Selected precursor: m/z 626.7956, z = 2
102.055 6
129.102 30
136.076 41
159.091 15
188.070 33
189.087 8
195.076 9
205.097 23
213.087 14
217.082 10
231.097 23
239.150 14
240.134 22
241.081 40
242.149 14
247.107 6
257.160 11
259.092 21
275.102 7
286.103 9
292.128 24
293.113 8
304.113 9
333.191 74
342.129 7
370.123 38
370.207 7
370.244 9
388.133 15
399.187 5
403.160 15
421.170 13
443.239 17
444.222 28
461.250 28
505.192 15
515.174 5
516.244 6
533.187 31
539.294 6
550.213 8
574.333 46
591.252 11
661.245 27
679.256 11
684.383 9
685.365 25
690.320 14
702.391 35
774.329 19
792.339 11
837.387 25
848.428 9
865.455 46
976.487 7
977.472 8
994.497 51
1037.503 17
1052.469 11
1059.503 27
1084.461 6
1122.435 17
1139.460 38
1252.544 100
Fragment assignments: 205.097 y1 +W; 333.191 y2 +K; 461.250 y3 +Q; 574.333 y4 +I; 702.391 y5 +Q; 865.455 y6 +Y; 994.497 y7 +E; 259.092 b2 +EE; 388.133 b3 +E; 679.256 b5 +YQ; 792.339 b6 +I; 443.239 y3-H2O; 444.222 y3-NH3; 685.365 y5-NH3; 848.428 y6-NH3; 976.487 y7-H2O; 977.472 y7-NH3; 241.081 b2-H2O; 370.123 b3-H2O; 533.187 b4-H2O; 661.245 b5-H2O; 774.329 b6-H2O; 102.055 a1; 231.097 a2; 242.149 internal QI; 257.160 internal QK; 275.102 internal EY-H2O; 292.128 internal YQ; 293.113 internal EY; 370.207 internal QIQ; 370.244 internal IQK; 403.160 internal EYQ-H2O; 421.170 internal EYQ; 550.213 internal EEYQ; 136.076 Imm-Y; 159.091 Imm-W
Candidate sequences:
1. EEEYQIQKW	99%
Modifications: none; Monoisotopic mass: 1251.5772 Da; Intensity explained: 63%; Protein: ATP synthase mitochondrial F1 complex assembly factor 2 (ATPAF2, Q8N5M1); Position in protein: 240-248; Organism: Homo sapiens; Precursor neutral mass: 1251.577 Da
Further peaks fit a co-eluting peptide: SESLFVSNHAY [z=2] - 217.082 b2; 304.113 b3; 591.252 y5; 690.320 y6; 837.387 y7; 1037.503 y9

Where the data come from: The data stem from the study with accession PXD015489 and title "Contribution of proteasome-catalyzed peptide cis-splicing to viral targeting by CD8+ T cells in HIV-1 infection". The sample analysed here came from Homo sapiens. Sample details: strain: C8166; material: T cell line cells; treatment: HIV-1 IIIB infection; extract: HLA class I-bound peptides (W6/32 immunoprecipitation). The experiment did not involve protease digestion of the sample. Spectra from Orbitrap Fusion Lumos.